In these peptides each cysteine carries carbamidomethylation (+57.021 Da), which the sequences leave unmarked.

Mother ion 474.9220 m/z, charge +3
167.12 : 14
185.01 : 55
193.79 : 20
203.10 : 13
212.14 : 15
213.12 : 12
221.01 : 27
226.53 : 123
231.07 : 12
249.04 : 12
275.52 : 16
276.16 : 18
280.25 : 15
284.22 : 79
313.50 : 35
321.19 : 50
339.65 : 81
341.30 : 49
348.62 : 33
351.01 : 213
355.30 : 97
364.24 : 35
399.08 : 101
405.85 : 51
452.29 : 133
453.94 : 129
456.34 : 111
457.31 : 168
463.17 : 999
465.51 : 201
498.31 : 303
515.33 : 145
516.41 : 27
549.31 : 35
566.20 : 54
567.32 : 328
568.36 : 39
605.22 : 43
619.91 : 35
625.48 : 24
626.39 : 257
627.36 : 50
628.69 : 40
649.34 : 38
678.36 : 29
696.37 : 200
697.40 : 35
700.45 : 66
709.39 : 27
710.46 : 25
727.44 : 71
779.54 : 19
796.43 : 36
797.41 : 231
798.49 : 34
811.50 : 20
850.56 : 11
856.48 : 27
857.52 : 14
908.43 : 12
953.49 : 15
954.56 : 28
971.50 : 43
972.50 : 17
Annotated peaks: 463.17: y7++, 567.32: y4+, 498.31: b4+, 626.39: b5+, 797.41: y6+, 696.37: y5+, 452.29: y3+, 399.08: y6++, 355.30: b6-H2O++, 339.65: y5-H2O++, 284.22: y4++, 727.44: b6+, 185.01: y1+, 627.36: b5+ isotope, 321.19: y2+, 971.50: b8+, 568.36: y4+ isotope, 364.24: b6++, 697.40: y5+ isotope, 549.31: y4-H2O+, 798.49: y6+ isotope, 348.62: y5++, 678.36: y5-H2O+, 709.39: b6-H2O+, 856.48: b7+, 972.50: b8+ isotope, 280.25: b2+, 857.52: b7+ isotope
Peptide matches:
1) R[Label:13C(6)15N(4)]LAFQTEDMK[Label:13C(6)15N(2)]R[Label:13C(6)15N(4)] (confidence 99%)
Calculated monoisotopic mass: 1421.7444 Da
Precursor mass error: -0.1 ppm
Explained intensity: 65%
Bond coverage: 8 of 10
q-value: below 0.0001
Protein: Uncharacterized protein (NWMN_1102, A0A0H3KFX5)
Residues: 113-123
Organism: Staphylococcus aureus
Order taken from the database: R1-L2, A3-F4

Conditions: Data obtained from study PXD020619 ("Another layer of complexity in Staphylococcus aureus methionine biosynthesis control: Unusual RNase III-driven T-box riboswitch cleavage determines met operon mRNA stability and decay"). Biological source: Staphylococcus aureus subsp. aureus str. Newman. Recorded for this sample: strain: Newman; material: cells; medium: chemically defined medium without methionine; treatment: methionine addition after methionine deprivation; dose: 10 mM methionine. The proteins were cleaved with trypsin. Fragment m/z values are accurate only to about 0.5.